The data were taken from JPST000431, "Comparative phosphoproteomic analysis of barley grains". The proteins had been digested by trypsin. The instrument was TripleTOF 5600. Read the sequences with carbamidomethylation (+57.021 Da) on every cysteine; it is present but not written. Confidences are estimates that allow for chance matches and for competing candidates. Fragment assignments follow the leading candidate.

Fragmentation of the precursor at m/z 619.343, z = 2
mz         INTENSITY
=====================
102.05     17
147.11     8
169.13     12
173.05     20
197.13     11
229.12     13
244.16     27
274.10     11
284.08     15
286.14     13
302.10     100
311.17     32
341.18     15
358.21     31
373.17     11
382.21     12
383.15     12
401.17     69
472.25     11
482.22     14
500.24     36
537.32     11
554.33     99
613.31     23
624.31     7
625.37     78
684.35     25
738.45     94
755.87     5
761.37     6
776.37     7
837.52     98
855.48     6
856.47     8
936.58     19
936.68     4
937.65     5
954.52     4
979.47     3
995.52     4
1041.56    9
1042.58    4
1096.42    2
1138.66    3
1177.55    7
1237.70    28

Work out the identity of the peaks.
mz,ion
102.05,imm. E
147.11,y1
169.13,int PV-CO
197.13,int PV
229.12,int EV
244.16,y2
274.10,a3
284.08,b3-H2O
286.14,int GEV
302.10,b3
311.17,int PVN
341.18,y3-NH3
358.21,y3
401.17,b4
482.22,b5-H2O
500.24,b5
554.33,y5
613.31,b6
625.37,y6
684.35,b7
738.45,y7
837.52,y8
936.58,y9

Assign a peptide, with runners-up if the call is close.
DGEVVLAPVNPK
Reliability: 0.99
Other contenders: n/a

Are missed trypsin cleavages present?
The peptide contains none.